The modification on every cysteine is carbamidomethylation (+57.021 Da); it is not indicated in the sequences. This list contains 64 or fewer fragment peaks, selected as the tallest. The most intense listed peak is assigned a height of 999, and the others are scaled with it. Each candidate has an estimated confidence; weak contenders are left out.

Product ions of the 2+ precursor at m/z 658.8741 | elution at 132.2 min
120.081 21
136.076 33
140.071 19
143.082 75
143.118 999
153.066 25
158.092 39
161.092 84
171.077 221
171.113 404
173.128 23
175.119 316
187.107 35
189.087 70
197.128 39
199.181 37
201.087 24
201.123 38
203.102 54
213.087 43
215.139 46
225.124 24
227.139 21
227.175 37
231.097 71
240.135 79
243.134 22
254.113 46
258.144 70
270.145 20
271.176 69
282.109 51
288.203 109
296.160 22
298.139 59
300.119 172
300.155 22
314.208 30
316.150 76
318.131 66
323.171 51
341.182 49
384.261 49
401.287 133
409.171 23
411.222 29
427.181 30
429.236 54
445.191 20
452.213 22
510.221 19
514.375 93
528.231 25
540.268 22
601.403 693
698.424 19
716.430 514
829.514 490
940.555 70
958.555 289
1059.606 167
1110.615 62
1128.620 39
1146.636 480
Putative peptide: AVSTELDSLLLR
Confidence: confident, 99%
Alternative assignments: -
Modified residues: none; Chemical formula: C57H101N15O20; Precursor mass error: -0.8 ppm; Intensity explained: 90%; Protein match: Plasmid-related membrane protein (PMI2454, B4EWS1); Protein positions: 546-557; Organism: Proteus mirabilis
Fragment assignments: 175.12 [y1], 288.20 [y2], 401.29 [y3], 514.38 [y4], 601.40 [y5], 716.43 [y6], 829.51 [y7], 958.56 [y8], 1059.61 [y9], 1146.64 [y10], 171.11 [b2], 258.14 [b3], 158.09 [y1-NH3], 271.18 [y2-NH3], 384.26 [y3-NH3], 698.42 [y6-H2O], 940.56 [y8-H2O], 1128.62 [y10-H2O], 240.14 [b3-H2O], 341.18 [b4-H2O], 143.12 [a2], 161.09 [internal ST-CO], 171.08 [internal ST-H2O], 173.13 [internal SL-CO], 187.11 [internal VS], 189.09 [internal ST], 199.18 [internal LL-CO], 201.12 [internal SL], 203.10 [internal TE-CO], 213.09 [internal TE-H2O], 215.14 [internal EL-CO], 225.12 [internal EL-H2O], 227.18 [internal LL], 231.10 [internal TE], 243.13 [internal EL], 298.14 [internal LDS-H2O], 300.12 [internal STE-H2O], 314.21 [internal SLL], 316.15 [internal LDS], 318.13 [internal STE], 429.24 [internal LDSL], 445.19 [internal ELDS]

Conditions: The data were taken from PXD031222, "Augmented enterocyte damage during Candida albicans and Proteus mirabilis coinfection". Organisms in this study: Candida albicans and Proteus mirabilis HI4320. Enzymatic digestion was performed using trypsin. The instrument in this experiment was Q Exactive HF.